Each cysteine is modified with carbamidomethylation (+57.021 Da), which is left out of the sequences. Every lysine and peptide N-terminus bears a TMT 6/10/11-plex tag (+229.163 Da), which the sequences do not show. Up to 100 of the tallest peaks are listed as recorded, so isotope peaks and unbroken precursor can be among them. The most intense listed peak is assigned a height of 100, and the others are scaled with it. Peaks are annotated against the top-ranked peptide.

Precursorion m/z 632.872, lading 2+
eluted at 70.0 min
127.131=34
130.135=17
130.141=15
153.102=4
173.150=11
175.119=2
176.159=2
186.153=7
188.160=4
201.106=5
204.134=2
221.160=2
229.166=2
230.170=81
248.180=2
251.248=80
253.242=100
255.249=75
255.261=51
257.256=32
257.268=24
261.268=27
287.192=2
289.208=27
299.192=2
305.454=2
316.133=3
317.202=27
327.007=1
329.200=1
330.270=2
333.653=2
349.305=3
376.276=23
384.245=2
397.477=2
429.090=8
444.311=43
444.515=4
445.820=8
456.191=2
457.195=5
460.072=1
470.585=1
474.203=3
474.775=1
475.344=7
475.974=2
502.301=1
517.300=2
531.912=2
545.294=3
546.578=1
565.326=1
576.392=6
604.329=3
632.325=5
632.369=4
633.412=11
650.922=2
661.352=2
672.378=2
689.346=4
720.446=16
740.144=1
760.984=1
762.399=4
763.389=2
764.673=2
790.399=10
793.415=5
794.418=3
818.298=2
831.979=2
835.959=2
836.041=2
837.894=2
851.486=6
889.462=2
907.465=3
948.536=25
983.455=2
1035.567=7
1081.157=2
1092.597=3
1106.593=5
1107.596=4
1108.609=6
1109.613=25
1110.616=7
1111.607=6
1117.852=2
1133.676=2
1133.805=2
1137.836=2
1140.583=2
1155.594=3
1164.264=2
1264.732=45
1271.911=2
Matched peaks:
m/z 376.28: y1
m/z 475.34: y2
m/z 576.39: y3
m/z 720.45: y5
m/z 851.49: y6
m/z 948.54: y7
m/z 474.78: y7++
m/z 317.20: b1
m/z 545.29: b3
m/z 689.35: b5
m/z 790.40: b6
m/z 889.46: b7
m/z 289.21: a1
m/z 517.30: a3
m/z 661.35: a5
m/z 762.40: a6
m/z 1264.73: parent
m/z 230.17: cleaved tag
m/z 127.13: reporter
m/z 130.14: reporter
m/z 130.14: reporter
Call: SPMSGTVK (prob. 0.98)
Theoretical neutral mass: 1263.7263 Da; Residues whose order the peaks leave open: S4-G5

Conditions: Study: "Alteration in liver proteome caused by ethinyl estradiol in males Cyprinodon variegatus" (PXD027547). The sample derives from Cyprinodon variegatus. The sample: run type: fraction series; material: liver; sex: male; TMT mix: 5 ethinyl estradiol 100 ng/L pools and 5 solvent control (DMSO) pools; time: 7 days exposure. For digestion, trypsin was used. The instrument used was LTQ Orbitrap Elite.